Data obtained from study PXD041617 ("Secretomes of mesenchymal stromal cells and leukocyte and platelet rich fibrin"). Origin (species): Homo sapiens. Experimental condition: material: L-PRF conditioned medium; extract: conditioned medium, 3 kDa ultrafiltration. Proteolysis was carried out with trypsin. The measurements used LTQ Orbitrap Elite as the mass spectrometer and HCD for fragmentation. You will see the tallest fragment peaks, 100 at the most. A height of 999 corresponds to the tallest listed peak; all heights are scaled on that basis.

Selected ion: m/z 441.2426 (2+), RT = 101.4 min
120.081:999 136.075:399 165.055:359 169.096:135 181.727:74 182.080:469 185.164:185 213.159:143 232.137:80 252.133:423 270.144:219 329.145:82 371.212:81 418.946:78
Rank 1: VLAPATFY (confidence 0.50)
Neutral mass: 880.471 Da
Peak assignments: y1 (182.080), y2 (329.145), b2 (213.159), a2 (185.164), internal-AP (169.096), internal-PAT-H2O (252.133), internal-PAT (270.144), F immonium (120.081), Y immonium (136.075)